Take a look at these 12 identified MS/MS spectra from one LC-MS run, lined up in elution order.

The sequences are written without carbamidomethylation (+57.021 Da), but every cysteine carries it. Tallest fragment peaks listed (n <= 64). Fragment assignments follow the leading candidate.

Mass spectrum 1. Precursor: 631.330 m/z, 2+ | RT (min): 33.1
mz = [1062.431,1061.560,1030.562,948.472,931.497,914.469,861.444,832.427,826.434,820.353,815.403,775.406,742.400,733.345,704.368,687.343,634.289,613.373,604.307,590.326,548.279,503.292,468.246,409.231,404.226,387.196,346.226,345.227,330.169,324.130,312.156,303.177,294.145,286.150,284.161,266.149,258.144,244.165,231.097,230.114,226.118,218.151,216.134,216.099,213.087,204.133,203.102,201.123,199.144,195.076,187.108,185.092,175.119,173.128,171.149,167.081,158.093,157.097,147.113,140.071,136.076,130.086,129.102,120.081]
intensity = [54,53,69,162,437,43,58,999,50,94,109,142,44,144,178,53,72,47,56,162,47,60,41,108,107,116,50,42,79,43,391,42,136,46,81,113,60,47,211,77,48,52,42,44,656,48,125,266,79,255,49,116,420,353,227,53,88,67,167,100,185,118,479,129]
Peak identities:
y1 +R 175.119
y2 +Q 303.177
y3 +T 404.226
y4 +V 503.292
y5 +S 590.326
y6 +N 704.368
y7 +A 775.406
y8 +G 832.427
y9 +V 931.497
y10 +V 1030.562
b2 +ET 231.097
b3 +V 330.169
y1-NH3 158.093
y2-NH3 286.150
y3-NH3 387.196
y6-NH3 687.343
y8-NH3 815.403
y9-NH3 914.469
b2-H2O 213.087
b3-H2O 312.156
b5-H2O 468.246
a2 203.102
internal VG-CO 129.102
internal VG 157.097
internal VV-CO 171.149
internal TV-CO 173.128
internal SV 187.108
internal VV 199.144
internal TV 201.123
internal TQ 230.114
Likeliest peptide: ETVVGANSVTQR picked at isotope +1
Confidence: very high, 99%
Other possibilities: nothing close

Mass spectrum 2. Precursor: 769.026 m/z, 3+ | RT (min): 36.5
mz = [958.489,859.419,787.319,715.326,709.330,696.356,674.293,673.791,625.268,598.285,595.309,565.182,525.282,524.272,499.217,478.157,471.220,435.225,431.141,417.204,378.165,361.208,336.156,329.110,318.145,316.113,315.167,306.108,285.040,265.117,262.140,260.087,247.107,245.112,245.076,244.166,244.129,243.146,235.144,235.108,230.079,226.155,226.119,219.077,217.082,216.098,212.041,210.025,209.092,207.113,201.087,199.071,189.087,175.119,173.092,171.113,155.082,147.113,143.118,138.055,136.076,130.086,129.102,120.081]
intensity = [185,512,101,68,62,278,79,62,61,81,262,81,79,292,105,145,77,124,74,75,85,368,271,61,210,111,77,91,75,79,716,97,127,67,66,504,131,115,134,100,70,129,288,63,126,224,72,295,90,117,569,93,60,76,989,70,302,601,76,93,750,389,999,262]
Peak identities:
y1 +K 147.113
y2 +D 262.140
y3 +V 361.208
y4 +Y 524.272
y5 +A 595.309
y6 +T 696.356
y7 +Y 859.419
y8 +V 958.489
b2 +AE 201.087
b3 +D 316.113
b4 +D 431.141
b7 +NKN 787.319
b12²⁺ 673.791
y1-H2O 129.102
y1-NH3 130.086
y2-H2O 244.129
y2-NH3 245.112
a2 173.092
internal SE-CO 189.087
internal SE-H2O 199.071
internal AY-CO 207.113
internal SQ 216.098
internal SE 217.082
internal DN 230.079
internal AY 235.108
internal NK 243.146
internal ED 245.076
internal YT-H2O 247.107
internal YT 265.117
internal SQV 315.167
internal YTA-H2O 318.145
internal YTA 336.156
internal YVD 378.165
internal VYTA 435.225
internal YTAY 499.217
immonium Y 136.076
b12²⁺+i 674.293
Likeliest peptide: AEDDNKNKSESQVYTAYVDK picked at isotope +1
Confidence: very high, 99%
Other possibilities: nothing close

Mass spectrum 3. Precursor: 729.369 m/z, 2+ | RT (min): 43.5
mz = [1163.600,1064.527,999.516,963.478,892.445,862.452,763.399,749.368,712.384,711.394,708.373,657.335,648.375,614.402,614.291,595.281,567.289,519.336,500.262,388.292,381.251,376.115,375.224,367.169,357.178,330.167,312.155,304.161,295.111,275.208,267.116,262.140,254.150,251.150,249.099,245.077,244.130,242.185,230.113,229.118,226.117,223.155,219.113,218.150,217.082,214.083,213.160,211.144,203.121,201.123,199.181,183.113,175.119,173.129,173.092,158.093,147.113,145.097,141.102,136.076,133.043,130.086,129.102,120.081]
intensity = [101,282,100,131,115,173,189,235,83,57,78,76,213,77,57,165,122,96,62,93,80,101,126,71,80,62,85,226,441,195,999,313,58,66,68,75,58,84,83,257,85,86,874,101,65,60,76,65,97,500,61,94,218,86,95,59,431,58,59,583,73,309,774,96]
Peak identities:
y1 +K 147.113
y2 +D 262.140
y3 +I 375.224
y7 749.368
y8 +I 862.452
y9 +H 999.516
y9²⁺ 500.262
b2 +DL 229.118
b3 +T 330.167
b5 +QH 595.281
b6 +I 708.373
y1-H2O 129.102
y1-NH3 130.086
y2-H2O 244.130
b3-H2O 312.155
a2 201.123
a5 567.289
Likeliest peptide: DLTQHIGTSEIDK picked at isotope +1
Confidence: very high, 99%
Other possibilities: nothing close

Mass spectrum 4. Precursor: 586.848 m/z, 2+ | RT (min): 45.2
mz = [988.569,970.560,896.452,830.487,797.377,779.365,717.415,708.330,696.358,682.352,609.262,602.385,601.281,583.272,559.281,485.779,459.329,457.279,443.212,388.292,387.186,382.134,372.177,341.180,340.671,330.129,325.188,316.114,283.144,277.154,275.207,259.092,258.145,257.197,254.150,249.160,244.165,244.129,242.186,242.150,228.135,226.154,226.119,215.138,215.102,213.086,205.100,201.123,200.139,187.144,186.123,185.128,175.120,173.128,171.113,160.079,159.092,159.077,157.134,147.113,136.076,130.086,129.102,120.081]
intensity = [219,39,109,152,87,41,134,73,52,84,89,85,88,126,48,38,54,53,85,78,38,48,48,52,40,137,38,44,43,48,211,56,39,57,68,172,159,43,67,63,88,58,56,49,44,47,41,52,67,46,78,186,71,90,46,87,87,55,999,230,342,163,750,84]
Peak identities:
y1 +K 147.113
y2 +K 275.207
y3 +I 388.292
y4 +A 459.329
y5 +E(me) 602.385
y6 +D 717.415
y9 +GTL 988.569
b2 +AI 185.128
b3 +G 242.150
y1-H2O 129.102
y1-NH3 130.086
y2-H2O 257.197
y9-H2O 970.560
y9-H2O²⁺ 485.779
b4-H2O 325.188
b7-H2O 696.358
a2 157.134
internal DE(me)A 330.129
internal LDE(me) 372.177
internal GTLD 387.186
internal LDE(me)A 443.212
Likeliest peptide: AIGTLDE(me)AIKK
Confidence: high, 90%
Other possibilities: nothing close

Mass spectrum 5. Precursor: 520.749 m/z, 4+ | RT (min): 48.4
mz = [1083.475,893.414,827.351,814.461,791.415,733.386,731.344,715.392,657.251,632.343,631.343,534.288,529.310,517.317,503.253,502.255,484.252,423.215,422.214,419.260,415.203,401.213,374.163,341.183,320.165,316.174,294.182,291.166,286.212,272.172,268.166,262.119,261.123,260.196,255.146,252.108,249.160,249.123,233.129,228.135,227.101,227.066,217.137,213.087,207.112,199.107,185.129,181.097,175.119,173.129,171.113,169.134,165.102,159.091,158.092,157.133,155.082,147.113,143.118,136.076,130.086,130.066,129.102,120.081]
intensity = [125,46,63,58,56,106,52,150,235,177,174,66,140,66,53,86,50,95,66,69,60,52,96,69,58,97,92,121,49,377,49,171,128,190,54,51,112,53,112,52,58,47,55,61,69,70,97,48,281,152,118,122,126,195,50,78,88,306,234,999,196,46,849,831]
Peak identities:
y1 +R 175.119
y2 +P 272.172
y3 +E 401.213
y4 +K 529.310
y5 +W 715.392
y6 +V 814.461
y1-NH3 158.092
y2-NH3 255.146
immonium Y 136.076
immonium W 159.091
Likeliest peptide: NPESPYHNYYVWKEPR picked at isotope +1
Confidence: high, 85%
Other possibilities: N(deam)PESPYHNYYVWKEPR - very low, 5%
A deamidated peptide is hard to tell from a heavier isotope of the unmodified one.

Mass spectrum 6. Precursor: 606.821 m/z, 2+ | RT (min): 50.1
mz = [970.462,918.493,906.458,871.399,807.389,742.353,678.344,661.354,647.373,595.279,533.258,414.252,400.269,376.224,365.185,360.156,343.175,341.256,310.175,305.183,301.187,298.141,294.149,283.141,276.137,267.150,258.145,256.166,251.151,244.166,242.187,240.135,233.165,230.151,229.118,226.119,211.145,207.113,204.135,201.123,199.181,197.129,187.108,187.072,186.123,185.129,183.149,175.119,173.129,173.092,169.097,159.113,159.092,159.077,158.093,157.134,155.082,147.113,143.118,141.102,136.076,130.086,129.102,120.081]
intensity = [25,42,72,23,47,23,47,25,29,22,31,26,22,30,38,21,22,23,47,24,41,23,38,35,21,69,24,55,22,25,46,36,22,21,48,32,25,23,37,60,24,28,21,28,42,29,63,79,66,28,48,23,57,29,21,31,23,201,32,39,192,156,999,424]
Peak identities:
y1 +K 147.113
y2 +M(ox) 294.149
y3 +A 365.185
y5 +TE 595.279
y5²⁺ 298.141
y6 +F 742.353
y7 +E 871.399
y8 +V 970.462
b2 +IK 242.187
b3 +V 341.256
b8 918.493
y1-H2O 129.102
y1-NH3 130.086
y2-CH4SO 230.151
y2-H2O 276.137
y3-CH4SO 301.187
y6-CH4SO 678.344
y7-CH4SO 807.389
y8-CH4SO 906.458
immonium F 120.081
Likeliest peptide: IKVEFTEAM(ox)K picked at isotope +1
Confidence: very high, 99%
Other possibilities: nothing close

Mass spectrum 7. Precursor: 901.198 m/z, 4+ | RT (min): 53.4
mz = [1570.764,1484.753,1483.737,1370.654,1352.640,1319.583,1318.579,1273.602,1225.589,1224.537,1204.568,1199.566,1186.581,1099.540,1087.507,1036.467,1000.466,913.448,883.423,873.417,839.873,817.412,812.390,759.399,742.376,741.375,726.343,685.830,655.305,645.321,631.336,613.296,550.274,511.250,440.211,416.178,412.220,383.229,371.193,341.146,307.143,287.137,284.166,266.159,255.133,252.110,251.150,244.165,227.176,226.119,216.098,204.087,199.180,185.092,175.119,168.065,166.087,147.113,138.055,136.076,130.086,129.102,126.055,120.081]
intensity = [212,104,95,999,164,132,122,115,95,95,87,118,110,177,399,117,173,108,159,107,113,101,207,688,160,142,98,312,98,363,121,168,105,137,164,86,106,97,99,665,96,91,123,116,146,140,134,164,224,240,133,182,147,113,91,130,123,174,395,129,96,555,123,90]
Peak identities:
y1 +K 147.113
y5 613.296
y7 +AQ 812.390
y8 +T 913.448
y9 +S 1000.466
y10 +S 1087.507
y11 +V 1186.581
y12 +S 1273.602
y13 +P 1370.654
y13²⁺ 685.830
y14 +L 1483.737
y14²⁺ 742.376
y15 +S 1570.764
b7 631.336
b8 +Q 759.399
b11 +PQD 1099.540
b11²⁺ 550.274
b15 1484.753
y1-H2O 129.102
y1-NH3 130.086
y2-H2O 266.159
y13-H2O 1352.640
b3-NH3 284.166
b8-H2O²⁺ 371.193
internal PS 185.092
internal SQ 216.098
internal QP 226.119
internal SAQ 287.137
internal PQD 341.146
internal PQDV 440.211
internal PQDVSQ 655.305
Likeliest peptide: KTAATSAQPQDVSQASSGTTISLPSVSSTAQAEEHK picked at isotope +1
Confidence: high, 90%
Other possibilities: nothing close

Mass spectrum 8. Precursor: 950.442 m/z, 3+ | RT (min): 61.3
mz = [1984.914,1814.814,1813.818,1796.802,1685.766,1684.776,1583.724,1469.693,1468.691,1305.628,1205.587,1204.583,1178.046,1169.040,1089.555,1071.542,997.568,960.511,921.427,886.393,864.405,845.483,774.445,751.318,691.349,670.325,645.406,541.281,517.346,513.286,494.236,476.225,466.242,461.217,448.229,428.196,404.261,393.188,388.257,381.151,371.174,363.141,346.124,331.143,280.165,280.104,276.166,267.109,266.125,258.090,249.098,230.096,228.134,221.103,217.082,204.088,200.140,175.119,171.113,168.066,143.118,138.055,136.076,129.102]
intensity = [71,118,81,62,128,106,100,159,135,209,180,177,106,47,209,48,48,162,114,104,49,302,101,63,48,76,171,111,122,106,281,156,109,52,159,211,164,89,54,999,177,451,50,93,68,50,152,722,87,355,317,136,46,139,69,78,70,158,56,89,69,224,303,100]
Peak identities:
y1 +R 175.119
y2 +T 276.166
y3 +K 404.261
y4 +L 517.346
y5 +Q 645.406
y6 +E 774.445
y7 +A 845.483
y8 +D 960.511
y9 +E 1089.555
y10 +D 1204.583
y11 +T 1305.628
y12 +Y 1468.691
y13 +D 1583.724
y14 +T 1684.776
y15 +E 1813.818
b2 +EH 267.109
b3 +N 381.151
b4 +I 494.236
b6 +PC 751.318
b7 +L 864.405
b8 +G 921.427
b8²⁺ 461.217
y9-H2O 1071.542
y20-NH3²⁺ 1169.040
b2-H2O 249.098
b3-H2O 363.141
b4-H2O 476.225
a4 466.242
internal LG-CO 143.118
internal LG 171.113
internal NI-CO 200.140
internal TD 217.082
internal NI 228.134
internal PC-CO 230.096
internal PC 258.090
internal CLG 331.143
internal ETD 346.124
internal IPC 371.174
internal PCLG 428.196
internal PCLGI 541.281
internal PCLGIE 670.325
immonium Y 136.076
y10+i 1205.587
y12+i 1469.693
y14+i 1685.766
y15+i 1814.814
Likeliest peptide: EHNIPCLGIETDYTDEDAEQLKTR picked at isotope +2
Confidence: very high, 99%
Other possibilities: nothing close

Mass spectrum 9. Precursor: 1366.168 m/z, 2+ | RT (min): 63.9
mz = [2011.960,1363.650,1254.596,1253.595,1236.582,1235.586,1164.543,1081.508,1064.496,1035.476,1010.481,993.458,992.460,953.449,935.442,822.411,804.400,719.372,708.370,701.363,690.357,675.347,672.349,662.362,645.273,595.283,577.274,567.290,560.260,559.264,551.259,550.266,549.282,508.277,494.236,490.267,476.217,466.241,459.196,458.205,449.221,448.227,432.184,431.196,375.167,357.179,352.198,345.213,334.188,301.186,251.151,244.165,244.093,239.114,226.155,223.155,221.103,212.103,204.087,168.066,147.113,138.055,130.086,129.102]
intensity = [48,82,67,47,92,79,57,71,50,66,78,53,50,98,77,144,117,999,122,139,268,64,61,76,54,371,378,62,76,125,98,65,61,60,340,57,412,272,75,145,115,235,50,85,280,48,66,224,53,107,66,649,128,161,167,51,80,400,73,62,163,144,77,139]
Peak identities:
y1 +K 147.113
y2 +P 244.165
y3 +T 345.213
y4 +Y 508.277
y6 +PN 719.372
y9 +NSD 1035.476
y13 1363.650
b2 +EN 244.093
b3 +L 357.179
b4 +H 494.236
b5 +T 595.283
b6 +I 708.370
b7 +N 822.411
b8 +M 953.449
b9 +G 1010.481
b10 +A 1081.508
b12 +TA 1253.595
y1-H2O 129.102
y1-NH3 130.086
y2-H2O 226.155
y4-H2O 490.267
y6-H2O 701.363
b5-H2O 577.274
b6-H2O 690.357
b7-H2O 804.400
b8-H2O 935.442
b9-H2O 992.460
b11-H2O 1164.543
b12-H2O 1235.586
a4 466.241
a5 567.290
internal PN 212.103
internal HT-H2O 221.103
internal LH-CO 223.155
internal HT 239.114
internal LH 251.151
internal LHT-H2O 334.188
internal LHT 352.198
internal PNY 375.167
internal PNYT 476.217
b9-H2O+i 993.458
b12-H2O+i 1236.582
b12+i 1254.596
Likeliest peptide: ENLHTINMGATAIGTGINSDPNYTPK picked at isotope +2
Confidence: very high, 99%
Other possibilities: nothing close

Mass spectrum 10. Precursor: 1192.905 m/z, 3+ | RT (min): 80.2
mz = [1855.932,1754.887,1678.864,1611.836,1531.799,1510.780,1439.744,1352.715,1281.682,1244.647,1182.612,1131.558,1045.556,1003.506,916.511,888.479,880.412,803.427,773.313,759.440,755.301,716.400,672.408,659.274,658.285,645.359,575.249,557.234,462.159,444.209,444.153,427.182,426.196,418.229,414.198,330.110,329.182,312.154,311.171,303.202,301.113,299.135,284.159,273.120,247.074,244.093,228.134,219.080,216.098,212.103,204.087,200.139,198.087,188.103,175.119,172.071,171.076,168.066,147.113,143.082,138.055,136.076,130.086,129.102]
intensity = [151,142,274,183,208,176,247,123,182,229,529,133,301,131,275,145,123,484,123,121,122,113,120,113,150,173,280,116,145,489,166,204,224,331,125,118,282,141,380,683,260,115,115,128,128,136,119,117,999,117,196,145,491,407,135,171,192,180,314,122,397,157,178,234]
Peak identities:
y1 +K 147.113
y3 +GV 303.202
y4 +D 418.229
y6 +NI 645.359
y7 +A 716.400
y8 +S 803.427
y9 +I 916.511
y10 +Q(deam) 1045.556
y11 +H 1182.612
y12 +V 1281.682
y13 +A 1352.715
y14 +S 1439.744
y15 +A 1510.780
y16 +T 1611.836
b2 +NT 216.098
b3 +I 329.182
b4 +D 444.209
b5 +M 575.249
y1-H2O 129.102
y1-NH3 130.086
b2-H2O 198.087
b3-H2O 311.171
b3-NH3 312.154
b4-H2O 426.196
b4-NH3 427.182
b5-H2O 557.234
b6-H2O 658.285
b6-NH3 659.274
b7-NH3 773.313
a2 188.103
internal GN 172.071
internal NI-CO 200.139
internal DM-CO 219.080
internal NI 228.134
internal NE 244.093
internal DM 247.074
internal ASN 273.120
internal GNE 301.113
internal IGNE 414.198
Likeliest peptide: NTIDMTNIGNELASNM(ox)TETASAVHQ(deam)ISANIDGVK
Confidence: high, 90%
Other possibilities: nothing close

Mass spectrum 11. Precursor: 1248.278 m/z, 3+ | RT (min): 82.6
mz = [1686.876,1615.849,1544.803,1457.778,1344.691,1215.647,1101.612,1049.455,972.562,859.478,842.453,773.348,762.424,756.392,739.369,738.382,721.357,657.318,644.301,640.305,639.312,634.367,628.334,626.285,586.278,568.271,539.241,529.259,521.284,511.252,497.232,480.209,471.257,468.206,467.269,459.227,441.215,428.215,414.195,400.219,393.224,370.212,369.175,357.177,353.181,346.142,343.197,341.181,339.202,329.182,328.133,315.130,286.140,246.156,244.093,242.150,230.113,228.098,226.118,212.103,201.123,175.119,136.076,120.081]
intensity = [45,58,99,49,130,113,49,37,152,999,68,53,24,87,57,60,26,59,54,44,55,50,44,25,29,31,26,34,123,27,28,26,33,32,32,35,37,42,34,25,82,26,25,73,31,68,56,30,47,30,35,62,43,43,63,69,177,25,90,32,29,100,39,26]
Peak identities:
y1 +R 175.119
y2 +A 246.156
y3 +F 393.224
y4 +Q 521.284
y5 +I 634.367
y6 +Q 762.424
y7 +P 859.478
y8 +I 972.562
y9 +E 1101.612
y10 +N 1215.647
y11 +E 1344.691
y12 +L 1457.778
y13 +S 1544.803
y14 +A 1615.849
y15 +A 1686.876
b2 +TQ 230.113
b3 +L 343.197
b4 +Q 471.257
b5 +D 586.278
b6 +A 657.318
b7 +V 756.392
y7-NH3 842.453
b2-H2O 212.103
b5-H2O 568.271
b6-H2O 639.312
b7-H2O 738.382
b7-NH3 739.369
internal SL 201.123
internal PQ 226.118
internal QL 242.150
internal QD 244.093
internal DAV 286.140
internal QDA 315.130
internal PM(ox)T-H2O 328.133
internal IPQ 339.202
internal PM(ox)T 346.142
internal LQD 357.177
internal TLGQ 400.219
internal QDAV 414.195
internal LQDA 428.215
internal PM(ox)TL 459.227
immonium F 120.081
immonium Y 136.076
Likeliest peptide: TQLQDAVPM(ox)TLGQEFESYAASLENEIPQIQFAR picked at isotope +2
Confidence: very high, 98%
Other possibilities: nothing close

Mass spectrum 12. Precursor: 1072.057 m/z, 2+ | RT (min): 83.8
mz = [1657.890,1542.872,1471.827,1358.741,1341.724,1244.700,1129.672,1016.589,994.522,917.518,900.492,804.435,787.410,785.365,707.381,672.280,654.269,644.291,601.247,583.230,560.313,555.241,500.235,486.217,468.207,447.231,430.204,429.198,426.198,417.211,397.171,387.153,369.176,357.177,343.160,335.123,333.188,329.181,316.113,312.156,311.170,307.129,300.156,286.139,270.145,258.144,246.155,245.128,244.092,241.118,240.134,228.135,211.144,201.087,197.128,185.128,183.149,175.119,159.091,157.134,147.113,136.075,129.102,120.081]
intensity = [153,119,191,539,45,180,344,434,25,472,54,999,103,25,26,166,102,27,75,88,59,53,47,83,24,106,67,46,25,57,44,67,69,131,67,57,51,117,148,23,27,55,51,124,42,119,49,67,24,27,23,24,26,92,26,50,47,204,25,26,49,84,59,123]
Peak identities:
y1 +R 175.119
y2 +A 246.155
y3 +S 333.188
y4 +N 447.231
y5 +I 560.313
y6 +F 707.381
y7 +P 804.435
y8 +L 917.518
y9 +V 1016.589
y10 +I 1129.672
y11 +D 1244.700
y12 +N 1358.741
y13 +I 1471.827
y14 +A 1542.872
y15 +D 1657.890
b3 +N(deam)GI 286.139
b4 +A 357.177
b5 +E 486.217
b6 +D 601.247
b7 +A 672.280
b8 +I 785.365
y4-NH3 430.204
y7-NH3 787.410
y8-NH3 900.492
y12-NH3 1341.724
b5-H2O 468.207
b6-H2O 583.230
b7-H2O 654.269
a3 258.144
a4 329.181
a7 644.291
internal IA-CO 157.134
internal LP-CO 183.149
internal IA 185.128
internal AE 201.087
internal LP 211.144
internal IN 228.135
internal PF 245.128
internal DAI 300.156
internal AED 316.113
internal IND 343.160
internal AEDA 387.153
internal IAED 429.198
immonium F 120.081
Likeliest peptide: N(deam)GIAEDAINDIVLPFINSAR
Confidence: very high, 99%
Other possibilities: nothing close

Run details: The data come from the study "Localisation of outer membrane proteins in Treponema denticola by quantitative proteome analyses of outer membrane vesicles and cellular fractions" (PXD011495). Origin (species): Treponema denticola ATCC 35405. Sample conditions: strain: ATCC 35405. The protease used was trypsin. Note that the instrument was Q Exactive.